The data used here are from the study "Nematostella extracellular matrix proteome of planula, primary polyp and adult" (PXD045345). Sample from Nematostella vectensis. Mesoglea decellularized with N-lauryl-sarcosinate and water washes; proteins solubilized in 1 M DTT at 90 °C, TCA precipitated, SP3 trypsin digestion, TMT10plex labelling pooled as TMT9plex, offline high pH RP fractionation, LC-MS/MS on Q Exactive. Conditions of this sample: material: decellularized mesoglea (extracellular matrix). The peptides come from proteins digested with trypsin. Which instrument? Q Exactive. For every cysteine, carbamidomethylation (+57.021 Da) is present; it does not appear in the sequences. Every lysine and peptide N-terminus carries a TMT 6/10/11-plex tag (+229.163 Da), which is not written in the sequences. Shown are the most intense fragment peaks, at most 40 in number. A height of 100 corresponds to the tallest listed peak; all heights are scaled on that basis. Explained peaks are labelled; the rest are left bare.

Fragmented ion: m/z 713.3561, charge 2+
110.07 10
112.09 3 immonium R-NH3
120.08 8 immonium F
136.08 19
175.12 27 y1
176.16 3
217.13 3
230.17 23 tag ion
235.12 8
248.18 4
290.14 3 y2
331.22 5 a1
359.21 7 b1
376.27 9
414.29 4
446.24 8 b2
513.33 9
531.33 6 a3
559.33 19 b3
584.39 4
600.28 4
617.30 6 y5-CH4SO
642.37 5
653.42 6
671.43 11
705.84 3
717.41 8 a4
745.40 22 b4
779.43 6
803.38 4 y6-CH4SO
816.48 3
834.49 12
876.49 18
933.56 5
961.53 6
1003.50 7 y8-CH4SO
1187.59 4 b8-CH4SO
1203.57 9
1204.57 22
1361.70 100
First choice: ESLWPFM[+15.9949]DR
ID confidence: confident, 99%
Close rivals: n/a
Molecular formula: C62[13C]4H97N14[15N]O18S | Theoretical neutral mass: 1424.6961 Da | Matched intensity: 36% | Backbone bonds with an ion: 6 of 8 | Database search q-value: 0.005 | Taxon: Nematostella vectensis | Stretches of unproven order: P5-M7